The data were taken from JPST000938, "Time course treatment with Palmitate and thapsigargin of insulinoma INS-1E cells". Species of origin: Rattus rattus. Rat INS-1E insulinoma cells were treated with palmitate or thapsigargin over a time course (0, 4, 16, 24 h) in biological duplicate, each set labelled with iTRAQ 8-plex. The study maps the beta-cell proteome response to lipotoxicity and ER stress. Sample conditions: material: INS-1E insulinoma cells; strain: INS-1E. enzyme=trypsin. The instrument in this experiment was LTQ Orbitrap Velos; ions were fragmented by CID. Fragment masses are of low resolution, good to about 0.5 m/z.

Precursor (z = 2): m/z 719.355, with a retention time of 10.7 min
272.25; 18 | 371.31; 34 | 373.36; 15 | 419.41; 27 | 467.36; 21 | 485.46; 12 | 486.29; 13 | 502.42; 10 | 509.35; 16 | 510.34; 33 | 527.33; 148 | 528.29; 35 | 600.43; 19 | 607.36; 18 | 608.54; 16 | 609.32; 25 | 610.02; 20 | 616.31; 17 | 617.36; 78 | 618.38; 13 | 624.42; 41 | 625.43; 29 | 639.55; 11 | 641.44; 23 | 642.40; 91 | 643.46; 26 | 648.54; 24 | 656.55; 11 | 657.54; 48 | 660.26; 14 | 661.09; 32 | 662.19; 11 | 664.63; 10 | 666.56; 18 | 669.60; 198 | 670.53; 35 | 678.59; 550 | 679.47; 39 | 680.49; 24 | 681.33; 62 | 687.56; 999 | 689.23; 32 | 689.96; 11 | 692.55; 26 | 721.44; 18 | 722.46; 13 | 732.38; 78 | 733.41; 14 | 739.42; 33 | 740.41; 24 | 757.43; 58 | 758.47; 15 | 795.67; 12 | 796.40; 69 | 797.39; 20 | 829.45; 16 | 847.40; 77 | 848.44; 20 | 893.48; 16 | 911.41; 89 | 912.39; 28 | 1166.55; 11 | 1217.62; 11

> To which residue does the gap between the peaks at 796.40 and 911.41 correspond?
The peaks are 115.01 apart, matching aspartate (D) with residue mass 115.03.

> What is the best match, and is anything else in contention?
(itraq8)-NM(ox)DDDRVPR - near certain, 99%

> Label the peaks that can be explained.
272.25 y2; 371.31 y3; 419.41 b1; 527.33 y4; 528.29 y4 iso1; 624.42 y5-H2O; 642.40 y5; 643.46 y5 iso1; 681.33 b3; 739.42 y6-H2O; 757.43 y6; 758.47 y6 iso1; 796.40 b4; 797.39 b4 iso1; 911.41 b5; 912.39 b5 iso1

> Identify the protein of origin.
Eukaryotic translation initiation factor 3 subunit A (Eif3a, Q1JU68, Rattus norvegicus), residues 1122 to 1130.

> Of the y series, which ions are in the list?
y2, y3, y4, y5 and y6.

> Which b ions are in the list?
b1, b3, b4 and b5.

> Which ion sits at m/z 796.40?
It is b4 at m/z 796.40: the first 4 residues (NMDD), charge 1+.